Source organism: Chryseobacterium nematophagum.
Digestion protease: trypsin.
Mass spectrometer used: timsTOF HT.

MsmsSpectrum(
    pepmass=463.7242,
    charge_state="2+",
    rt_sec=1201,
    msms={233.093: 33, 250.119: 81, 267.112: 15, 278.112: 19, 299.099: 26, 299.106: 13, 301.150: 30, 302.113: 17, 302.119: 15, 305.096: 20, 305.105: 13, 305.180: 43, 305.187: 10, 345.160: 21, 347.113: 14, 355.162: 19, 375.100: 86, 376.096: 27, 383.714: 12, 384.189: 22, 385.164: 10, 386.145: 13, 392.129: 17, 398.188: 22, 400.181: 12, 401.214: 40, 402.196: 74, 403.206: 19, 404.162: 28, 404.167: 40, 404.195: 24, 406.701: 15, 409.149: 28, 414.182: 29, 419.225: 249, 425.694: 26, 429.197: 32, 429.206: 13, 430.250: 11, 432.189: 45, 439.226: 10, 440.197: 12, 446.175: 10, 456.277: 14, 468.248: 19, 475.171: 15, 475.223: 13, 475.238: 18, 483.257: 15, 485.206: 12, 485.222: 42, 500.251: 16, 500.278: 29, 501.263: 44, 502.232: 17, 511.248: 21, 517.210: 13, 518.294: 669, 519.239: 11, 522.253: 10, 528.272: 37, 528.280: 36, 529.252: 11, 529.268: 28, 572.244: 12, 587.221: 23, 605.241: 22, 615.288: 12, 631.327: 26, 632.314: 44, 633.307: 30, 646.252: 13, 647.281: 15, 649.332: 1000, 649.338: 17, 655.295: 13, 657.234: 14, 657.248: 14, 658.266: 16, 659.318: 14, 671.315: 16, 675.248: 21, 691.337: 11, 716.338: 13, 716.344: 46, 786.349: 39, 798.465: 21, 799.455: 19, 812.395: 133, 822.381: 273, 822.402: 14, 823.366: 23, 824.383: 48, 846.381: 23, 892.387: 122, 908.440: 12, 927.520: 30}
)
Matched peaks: {"a2": 250.119, "b2": 278.112, "int VNS": 301.150, "y3": 305.180, "int MVN": 345.160, "b3-NH3": 392.129, "y7-NH3(2+)": 398.188, "y4-H2O": 401.214, "y4-NH3": 402.196, "y7(2+)": 406.701, "b3": 409.149, "y4": 419.225, "int MVNS": 432.189, "y5-H2O": 500.278, "y5-NH3": 501.263, "y5": 518.294, "b5-NH3": 605.241, "y6-H2O": 631.327, "y6-NH3": 632.314, "y6": 649.332, "y7": 812.395}
Peptide matches:
1. NYMVNSAK | 0.99
Modifications: none
Elemental formula: C39H63N11O13S
Error: +1.2 ppm
Share of listed intensity explained: 58%
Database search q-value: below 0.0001